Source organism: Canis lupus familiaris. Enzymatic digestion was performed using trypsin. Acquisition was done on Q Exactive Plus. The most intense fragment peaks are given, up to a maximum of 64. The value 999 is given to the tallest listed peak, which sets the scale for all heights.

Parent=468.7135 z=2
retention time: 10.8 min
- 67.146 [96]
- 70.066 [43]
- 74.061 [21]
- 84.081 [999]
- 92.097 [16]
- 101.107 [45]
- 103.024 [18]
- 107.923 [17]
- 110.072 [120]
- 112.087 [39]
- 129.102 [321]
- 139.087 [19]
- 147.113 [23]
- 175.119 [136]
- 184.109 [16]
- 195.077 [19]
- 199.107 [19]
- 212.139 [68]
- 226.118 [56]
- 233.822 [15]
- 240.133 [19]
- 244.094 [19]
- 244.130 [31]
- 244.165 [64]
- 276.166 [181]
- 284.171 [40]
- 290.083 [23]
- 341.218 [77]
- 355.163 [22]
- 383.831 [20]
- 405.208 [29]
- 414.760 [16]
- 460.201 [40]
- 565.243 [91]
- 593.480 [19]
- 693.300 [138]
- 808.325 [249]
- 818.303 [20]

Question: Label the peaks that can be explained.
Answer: 74.06 is immonium T; 84.08 is immonium K-NH3; 101.11 is a1; 112.09 is immonium R-NH3; 175.12 is y1; 226.12 is b2-H2O; 244.13 is b2; 276.17 is y2; 355.16 is b3-NH3; 405.21 is y3; 460.20 is precursor-NH3(2+); 565.24 is y4; 693.30 is y5; 808.33 is y6

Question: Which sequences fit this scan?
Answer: KDQC(+57.02)ETR (prob. 99%)

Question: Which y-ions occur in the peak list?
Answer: y1, y2, y3, y4, y5 and y6.

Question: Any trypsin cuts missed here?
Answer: After K1; 1 in total.

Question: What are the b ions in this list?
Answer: b2.